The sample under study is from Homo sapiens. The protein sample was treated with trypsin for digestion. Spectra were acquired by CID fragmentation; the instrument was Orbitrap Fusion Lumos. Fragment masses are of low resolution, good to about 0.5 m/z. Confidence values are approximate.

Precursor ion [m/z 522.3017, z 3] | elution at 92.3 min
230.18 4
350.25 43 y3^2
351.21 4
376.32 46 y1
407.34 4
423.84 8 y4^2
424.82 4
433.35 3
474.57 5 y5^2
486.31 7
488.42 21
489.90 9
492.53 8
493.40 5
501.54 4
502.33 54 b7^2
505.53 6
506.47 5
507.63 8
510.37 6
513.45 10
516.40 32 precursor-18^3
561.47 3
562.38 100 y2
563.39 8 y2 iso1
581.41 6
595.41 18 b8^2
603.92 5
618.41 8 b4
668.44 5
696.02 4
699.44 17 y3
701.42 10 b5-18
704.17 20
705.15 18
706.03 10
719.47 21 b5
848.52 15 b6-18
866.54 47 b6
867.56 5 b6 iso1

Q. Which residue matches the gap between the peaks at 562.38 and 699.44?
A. A residue mass of 137.06, that of histidine (H), matches the observed gap of 137.06.

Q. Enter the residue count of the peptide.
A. Residue count: 9.

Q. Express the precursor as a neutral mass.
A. 1563.883 Da [(m/z − 1.00728) × 3].

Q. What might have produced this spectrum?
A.
1) [TMT6plex]-STSLTFHWK[TMT6plex] | almost certain

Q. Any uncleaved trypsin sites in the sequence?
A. None.

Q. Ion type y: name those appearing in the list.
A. y1, y2, y3, y4 and y5.